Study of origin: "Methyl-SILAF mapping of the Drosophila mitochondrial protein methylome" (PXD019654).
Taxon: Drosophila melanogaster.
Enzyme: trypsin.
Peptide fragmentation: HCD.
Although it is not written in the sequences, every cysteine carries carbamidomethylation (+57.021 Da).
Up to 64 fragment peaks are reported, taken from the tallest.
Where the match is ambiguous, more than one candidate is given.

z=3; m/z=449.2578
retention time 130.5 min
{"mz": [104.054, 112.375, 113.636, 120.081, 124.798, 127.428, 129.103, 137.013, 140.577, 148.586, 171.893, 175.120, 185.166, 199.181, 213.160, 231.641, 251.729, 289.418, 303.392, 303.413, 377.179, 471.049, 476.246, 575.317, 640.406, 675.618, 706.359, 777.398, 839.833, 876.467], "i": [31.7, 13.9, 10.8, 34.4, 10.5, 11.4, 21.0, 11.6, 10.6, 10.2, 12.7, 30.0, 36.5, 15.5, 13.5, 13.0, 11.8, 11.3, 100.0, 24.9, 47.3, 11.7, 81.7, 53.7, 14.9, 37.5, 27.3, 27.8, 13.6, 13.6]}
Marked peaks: y1 (175.120); y3 (377.179); y4 (476.246); y5 (575.317); y6 (706.359); y7 (777.398); y8 (876.467); b2 (213.160); b7 (640.406); a2 (185.166); immonium M (104.054)
Possible identities:
1. LVGSLVAMVVSDR (confident, 99%)
Mods: none
Formula: C58H104N16O18S
Calculated monoisotopic mass: 1344.7435 Da
Precursor mass error: +6.0 ppm
Explained intensity: 49%
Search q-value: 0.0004
Source protein: LD43650p (Mtch, Q9V3Y4)
Species: Drosophila melanogaster
Measured neutral mass: 1344.752 Da